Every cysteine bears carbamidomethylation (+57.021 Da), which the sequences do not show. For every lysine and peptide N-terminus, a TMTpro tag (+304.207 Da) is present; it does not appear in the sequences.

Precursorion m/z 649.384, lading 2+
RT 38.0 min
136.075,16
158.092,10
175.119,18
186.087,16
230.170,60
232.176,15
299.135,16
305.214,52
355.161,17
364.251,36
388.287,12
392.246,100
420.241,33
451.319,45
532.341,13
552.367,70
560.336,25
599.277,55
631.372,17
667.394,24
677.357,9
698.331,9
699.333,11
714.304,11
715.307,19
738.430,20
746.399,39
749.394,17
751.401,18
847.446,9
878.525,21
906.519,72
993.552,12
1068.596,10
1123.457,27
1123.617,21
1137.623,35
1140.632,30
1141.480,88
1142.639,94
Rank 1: SPAADTK, probability 99%
Molecular formula: C44[13C]14H98N10[15N]4O18
Calculated monoisotopic mass: 1296.7535 Da
Bond coverage: 5 of 6
From protein: Melanoma-associated antigen D1 (Maged2, Q9ER67)
Protein positions: 101-107
Observed mass: 1296.753 Da
Stretches of unproven order: P2-A3
Fragment matches:
136.075,16 = unknown
158.092,10 = unknown
175.119,18 = unknown
186.087,16 = unknown
230.170,60 = unknown
232.176,15 = unknown
299.135,16 = unknown
305.214,52 = cleaved tag
355.161,17 = int PAAD
364.251,36 = a1
388.287,12 = unknown
392.246,100 = b1
420.241,33 = unknown
451.319,45 = y1
532.341,13 = a3
552.367,70 = y2
560.336,25 = b3
599.277,55 = unknown
631.372,17 = b4
667.394,24 = y3
677.357,9 = unknown
698.331,9 = unknown
699.333,11 = unknown
714.304,11 = unknown
715.307,19 = unknown
738.430,20 = y4
746.399,39 = b5
749.394,17 = unknown
751.401,18 = unknown
847.446,9 = b6
878.525,21 = unknown
906.519,72 = y6
993.552,12 = unknown
1068.596,10 = unknown
1123.457,27 = unknown
1123.617,21 = unknown
1137.623,35 = unknown
1140.632,30 = unknown
1141.480,88 = unknown
1142.639,94 = unknown

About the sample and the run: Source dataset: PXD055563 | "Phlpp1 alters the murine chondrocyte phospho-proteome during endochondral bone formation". The sample is from Mus musculus. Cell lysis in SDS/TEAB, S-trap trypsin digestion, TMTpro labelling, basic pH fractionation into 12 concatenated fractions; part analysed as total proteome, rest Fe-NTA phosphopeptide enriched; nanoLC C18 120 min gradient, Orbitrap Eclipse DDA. Sample conditions: material: chondrocytes; extract: total protein (unenriched); fraction: 02. The digestion used trypsin.